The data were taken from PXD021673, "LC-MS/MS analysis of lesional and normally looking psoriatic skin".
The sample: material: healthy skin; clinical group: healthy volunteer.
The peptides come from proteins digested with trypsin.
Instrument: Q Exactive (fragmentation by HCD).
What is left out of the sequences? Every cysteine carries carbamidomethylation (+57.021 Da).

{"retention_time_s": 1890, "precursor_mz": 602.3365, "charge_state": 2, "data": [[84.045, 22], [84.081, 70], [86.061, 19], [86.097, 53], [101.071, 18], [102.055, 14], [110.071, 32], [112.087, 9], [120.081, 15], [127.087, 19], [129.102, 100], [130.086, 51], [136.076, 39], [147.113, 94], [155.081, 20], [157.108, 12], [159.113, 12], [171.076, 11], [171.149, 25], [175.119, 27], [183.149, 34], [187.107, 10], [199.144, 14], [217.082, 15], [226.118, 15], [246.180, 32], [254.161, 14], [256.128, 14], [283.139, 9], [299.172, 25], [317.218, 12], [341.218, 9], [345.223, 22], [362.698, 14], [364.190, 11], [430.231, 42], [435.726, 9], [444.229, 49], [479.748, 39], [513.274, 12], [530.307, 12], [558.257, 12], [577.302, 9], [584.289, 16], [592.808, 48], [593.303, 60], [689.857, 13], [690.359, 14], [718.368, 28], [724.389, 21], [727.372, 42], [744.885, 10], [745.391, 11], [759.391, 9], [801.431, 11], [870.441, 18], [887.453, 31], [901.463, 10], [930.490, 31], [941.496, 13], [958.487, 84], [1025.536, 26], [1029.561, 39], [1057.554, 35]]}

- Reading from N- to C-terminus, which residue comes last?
  The residue is lysine (K).

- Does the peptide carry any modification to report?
  Modifications to report: none.

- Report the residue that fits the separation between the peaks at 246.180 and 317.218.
  The separation is 71.038, consistent with alanine (A) at residue mass 71.037.

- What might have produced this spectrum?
  RPHIYGYAVK - 98%

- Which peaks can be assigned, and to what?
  {"129.10": "y(1)-H2O", "147.11": "y(1)", "958.49": "b(8)", "84.08": "Imm-K-NH3", "86.10": "Imm-L/I", "130.09": "y(1)-NH3", "444.23": "b(7)^2", "136.08": "Imm-Y", "479.75": "b(8)^2", "1029.56": "a(9)", "1057.55": "b(9)", "246.18": "y(2)", "110.07": "Imm-H", "887.45": "b(7)", "930.49": "a(8)", "724.39": "b(6)", "254.16": "b(2)", "362.70": "b(6)^2", "317.22": "y(3)", "112.09": "Imm-R-NH3"}

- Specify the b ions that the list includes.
  b2, b6, b7, b8 and b9.

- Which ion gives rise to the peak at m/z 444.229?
  The annotation at m/z 444.229 is b(7)^2, which stands for the first 7 residues (RPHIYGY), charge 2+.